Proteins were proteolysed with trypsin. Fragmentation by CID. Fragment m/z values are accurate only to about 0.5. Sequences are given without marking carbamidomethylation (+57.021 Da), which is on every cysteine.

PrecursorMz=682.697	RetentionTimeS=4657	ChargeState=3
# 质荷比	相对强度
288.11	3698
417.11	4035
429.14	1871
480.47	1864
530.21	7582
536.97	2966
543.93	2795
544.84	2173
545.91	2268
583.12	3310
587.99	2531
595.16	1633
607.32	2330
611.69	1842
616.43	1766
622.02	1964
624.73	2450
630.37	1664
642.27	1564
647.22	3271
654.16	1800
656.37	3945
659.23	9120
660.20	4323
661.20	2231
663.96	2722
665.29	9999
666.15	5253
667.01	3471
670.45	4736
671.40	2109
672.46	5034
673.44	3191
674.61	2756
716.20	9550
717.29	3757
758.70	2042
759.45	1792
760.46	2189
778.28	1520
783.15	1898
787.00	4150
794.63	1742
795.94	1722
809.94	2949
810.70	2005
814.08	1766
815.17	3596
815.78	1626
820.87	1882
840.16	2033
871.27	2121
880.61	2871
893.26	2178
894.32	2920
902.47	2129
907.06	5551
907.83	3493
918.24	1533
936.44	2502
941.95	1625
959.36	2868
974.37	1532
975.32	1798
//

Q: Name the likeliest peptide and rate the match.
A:
1) FLSVTEPSLLGDAGELEIR (prob. 0.99)

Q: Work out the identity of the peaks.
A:
288.11  y2
417.11  y3
429.14  b4-H2O
480.47  y9(2+)
530.21  y4
536.97  y10(2+)
630.37  b12(2+)
642.27  y5-NH3
659.23  y5
660.20  y5 iso1
716.20  y6
717.29  y6 iso1
758.70  b15(2+)
815.17  b16(2+)
893.26  y17(2+)
902.47  y8
936.44  b18(2+)
959.36  y9
974.37  b9